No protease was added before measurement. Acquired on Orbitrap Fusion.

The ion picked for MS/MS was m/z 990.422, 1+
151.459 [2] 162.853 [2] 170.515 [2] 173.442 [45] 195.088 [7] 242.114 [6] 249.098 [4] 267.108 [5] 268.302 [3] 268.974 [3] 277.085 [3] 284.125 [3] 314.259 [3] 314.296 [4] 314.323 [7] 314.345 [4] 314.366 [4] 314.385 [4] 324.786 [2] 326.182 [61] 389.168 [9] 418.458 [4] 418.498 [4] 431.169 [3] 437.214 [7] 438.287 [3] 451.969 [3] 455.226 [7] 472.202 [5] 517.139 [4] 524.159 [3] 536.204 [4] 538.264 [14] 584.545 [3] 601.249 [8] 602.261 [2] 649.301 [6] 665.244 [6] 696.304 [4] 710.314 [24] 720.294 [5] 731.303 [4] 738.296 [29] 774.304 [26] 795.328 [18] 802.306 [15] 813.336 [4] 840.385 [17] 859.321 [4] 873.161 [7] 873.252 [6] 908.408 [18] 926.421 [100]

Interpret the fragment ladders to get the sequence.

The precursor's neutral mass is 989.415 Da, given m/z 990.422 and charge 1+.

y series read C-terminus first; origin at water plus a proton (19.018):
y ion 326.182: +307.164 = a gap, not read here
y ion 455.226: +129.044 = E
y ion 602.261: +147.035 = M(+15.99)
y ion 731.303: +129.042 = E
Last y ion to whole peptide (MH+): 259.12 = a gap that could be C + R, or K + M, or M + Q

Starting from a proton (1.007), the b series reads from the N-terminus:
b ion 389.168: +388.161 = a gap, not read here
b ion 536.204: +147.036 = M(+15.99)
b ion 665.244: +129.040 = E
b ion 802.306: +137.062 = H
b ion 859.321: +57.015 = G
MH+ minus water minus the last b ion: 113.09 = L/I

Putting the steps together: (259.12 Da)EM[Oxidation]EHGL. This is not a full sequence. Read L as L or I.

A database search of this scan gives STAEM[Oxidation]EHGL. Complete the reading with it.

- STA: calculated 259.117, observed 259.12
Its calculated mass is 989.412 Da, and the precursor gives 989.415.

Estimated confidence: 99%
Ion assignments: 326.18 [y3]; 389.17 [b4]; 437.21 [y4-18]; 455.23 [y4]; 472.20 [b5-64]; 536.20 [b5]; 538.26 [y5-64]; 601.25 [b6-64]; 602.26 [y5]; 665.24 [b6]; 731.30 [y6]; 774.30 [a7]; 795.33 [b8-64]; 802.31 [b7]; 859.32 [b8]; 926.42 [precursor-64]